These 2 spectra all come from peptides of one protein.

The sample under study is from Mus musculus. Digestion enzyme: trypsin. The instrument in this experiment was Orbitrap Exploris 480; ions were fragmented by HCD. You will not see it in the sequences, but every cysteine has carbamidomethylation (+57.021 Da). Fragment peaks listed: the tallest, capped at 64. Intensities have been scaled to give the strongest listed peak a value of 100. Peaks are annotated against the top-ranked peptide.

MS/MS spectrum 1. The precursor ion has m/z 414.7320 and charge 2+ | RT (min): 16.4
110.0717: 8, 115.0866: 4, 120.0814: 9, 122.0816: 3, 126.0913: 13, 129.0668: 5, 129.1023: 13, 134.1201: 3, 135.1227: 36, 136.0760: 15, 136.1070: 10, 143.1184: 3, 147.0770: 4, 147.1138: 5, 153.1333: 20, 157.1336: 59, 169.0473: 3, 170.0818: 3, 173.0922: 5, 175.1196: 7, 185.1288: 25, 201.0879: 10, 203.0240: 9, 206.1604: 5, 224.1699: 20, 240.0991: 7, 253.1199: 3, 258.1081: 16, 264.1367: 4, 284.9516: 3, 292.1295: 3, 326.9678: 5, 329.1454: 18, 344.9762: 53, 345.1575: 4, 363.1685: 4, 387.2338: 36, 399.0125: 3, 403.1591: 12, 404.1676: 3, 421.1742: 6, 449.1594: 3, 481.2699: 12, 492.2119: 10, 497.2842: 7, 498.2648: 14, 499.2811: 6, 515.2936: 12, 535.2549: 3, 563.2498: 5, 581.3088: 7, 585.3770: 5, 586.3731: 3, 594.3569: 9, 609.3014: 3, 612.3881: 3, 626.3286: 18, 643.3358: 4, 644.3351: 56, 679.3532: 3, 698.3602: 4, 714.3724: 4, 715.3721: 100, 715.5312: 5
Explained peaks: 153.1333 y1; 224.1699 y2; 387.2338 y3; 515.2936 y4; 644.3351 y5; 715.3721 y6; 185.1288 b2; 135.1227 y1-H2O; 136.1070 y1-NH3; 206.1604 y2-H2O; 497.2842 y4-H2O; 498.2648 y4-NH3; 626.3286 y5-H2O; 157.1336 a2; 173.0922 int AE-CO; 201.0879 int AE; 240.0991 int EQ-H2O; 258.1081 int EQ; 264.1367 int QY-CO; 292.1295 int QY; 329.1454 int AEQ; 363.1685 int QYA; 403.1591 int EQY-H2O; 421.1742 int EQY; 492.2119 int AEQY; 136.0760 Imm-Y
Best candidate: LAEQYAK[Label:13C(6)] (99%)

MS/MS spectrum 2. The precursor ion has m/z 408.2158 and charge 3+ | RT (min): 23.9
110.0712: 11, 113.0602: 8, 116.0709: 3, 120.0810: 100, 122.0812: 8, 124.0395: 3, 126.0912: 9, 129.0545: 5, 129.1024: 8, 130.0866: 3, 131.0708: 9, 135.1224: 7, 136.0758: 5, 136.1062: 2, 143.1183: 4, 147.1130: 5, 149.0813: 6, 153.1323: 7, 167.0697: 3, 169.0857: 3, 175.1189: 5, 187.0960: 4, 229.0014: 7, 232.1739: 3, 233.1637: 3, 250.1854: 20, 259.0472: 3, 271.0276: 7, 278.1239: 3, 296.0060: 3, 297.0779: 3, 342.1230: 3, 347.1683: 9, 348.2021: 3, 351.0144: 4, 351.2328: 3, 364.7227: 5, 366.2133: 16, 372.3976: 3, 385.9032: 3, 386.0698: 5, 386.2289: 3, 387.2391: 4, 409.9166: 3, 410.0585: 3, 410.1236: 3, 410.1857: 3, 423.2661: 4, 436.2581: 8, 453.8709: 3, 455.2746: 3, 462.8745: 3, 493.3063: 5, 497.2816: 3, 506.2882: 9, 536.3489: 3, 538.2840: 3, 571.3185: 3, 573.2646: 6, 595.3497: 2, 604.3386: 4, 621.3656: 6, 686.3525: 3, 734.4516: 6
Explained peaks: 153.1323 y1; 250.1854 y2; 351.2328 y3; 493.3063 y5; 621.3656 y6; 734.4516 y7; 436.2581 y8 2+; 538.2840 y10 2+; 135.1224 y1-H2O; 136.1062 y1-NH3; 232.1739 y2-H2O; 604.3386 y6-NH3; 506.2882 y10-CH4SO 2+; 342.1230 int GM[Oxidation]H; 110.0712 Imm-H; 120.0810 Imm-F
Best candidate: FGM[Oxidation]HLQAATPK[Label:13C(6)] (99%)

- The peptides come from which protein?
  Ornithine transcarbamylase, mitochondrial (Otc, P11725).

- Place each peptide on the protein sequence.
  FGMHLQAATPK (211-221), LAEQYAK (232-238).

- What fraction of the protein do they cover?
  Out of 354 residues, 18; that is 5%.